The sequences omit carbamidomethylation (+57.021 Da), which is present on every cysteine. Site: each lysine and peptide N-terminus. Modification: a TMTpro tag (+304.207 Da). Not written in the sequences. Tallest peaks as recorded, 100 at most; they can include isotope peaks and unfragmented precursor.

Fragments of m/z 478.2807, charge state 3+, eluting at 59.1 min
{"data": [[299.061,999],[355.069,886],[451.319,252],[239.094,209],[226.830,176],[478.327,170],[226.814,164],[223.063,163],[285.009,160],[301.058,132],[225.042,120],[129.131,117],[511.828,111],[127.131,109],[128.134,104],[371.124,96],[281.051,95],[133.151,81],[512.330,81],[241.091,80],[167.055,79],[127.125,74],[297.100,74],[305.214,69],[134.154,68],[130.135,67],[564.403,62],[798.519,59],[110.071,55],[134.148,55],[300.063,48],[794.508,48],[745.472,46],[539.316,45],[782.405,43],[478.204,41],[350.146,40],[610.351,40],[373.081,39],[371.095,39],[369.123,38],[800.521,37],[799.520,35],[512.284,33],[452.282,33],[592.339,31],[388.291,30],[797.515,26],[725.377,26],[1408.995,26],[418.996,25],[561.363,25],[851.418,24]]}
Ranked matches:
- FSADGSLK, 0.90
Formula: C52[13C]14H107N11[15N]4O19
Calculated monoisotopic mass: 1431.8219 Da
Precursor mass error: -1.1 ppm
Taxon: Bdellovibrio bacteriovorus
Interpreted peaks: 451.319 [y1 +K] | 564.403 [y2 +L] | 452.282 [b1 +F] | 539.316 [b2 +S] | 610.351 [b3 +A] | 725.377 [b4 +D] | 782.405 [b5 +G] | 592.339 [b3-18] | 851.418 [b6-18] | 305.214 [tag ion] | 127.125 [reporter ion] | 127.131 [reporter ion] | 128.134 [reporter ion] | 129.131 [reporter ion] | 130.135 [reporter ion] | 133.151 [reporter ion] | 134.148 [reporter ion] | 134.154 [reporter ion]

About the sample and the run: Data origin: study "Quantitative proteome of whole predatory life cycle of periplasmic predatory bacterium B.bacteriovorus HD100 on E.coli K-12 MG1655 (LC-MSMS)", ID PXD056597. In terms of species, the sample is from Bdellovibrio bacteriovorus HD100. Experimental condition: strain: HD100 and K-12 MG1655; material: cell pellet; genotype: wild type; medium: Ca/HEPES buffer. Digestion enzyme: trypsin. These spectra were measured on Orbitrap Fusion Lumos.